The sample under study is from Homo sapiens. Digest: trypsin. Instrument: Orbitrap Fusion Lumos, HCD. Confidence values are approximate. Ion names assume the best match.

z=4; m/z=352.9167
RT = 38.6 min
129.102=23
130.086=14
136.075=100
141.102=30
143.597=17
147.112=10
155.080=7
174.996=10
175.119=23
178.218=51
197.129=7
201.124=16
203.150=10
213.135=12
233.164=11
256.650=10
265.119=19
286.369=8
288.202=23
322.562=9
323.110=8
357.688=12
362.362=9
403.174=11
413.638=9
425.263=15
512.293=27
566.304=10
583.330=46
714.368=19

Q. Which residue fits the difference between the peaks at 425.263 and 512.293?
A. Observed difference: 87.030. Matching residue: serine (S). Residue mass: 87.032.

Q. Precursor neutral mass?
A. 1407.638 Da, from (m/z − 1.00728) × 4.

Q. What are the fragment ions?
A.
175.12	y1
288.20	y2
425.26	y3
213.14	y3++
512.29	y4
256.65	y4++
583.33	y5
714.37	y6
357.69	y6++
403.17	b2
566.30	y5-NH3
136.08	Imm-Y

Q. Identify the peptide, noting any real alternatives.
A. {"K[GG]C[Carbamidomethyl]YEMASHLR": "near certain"}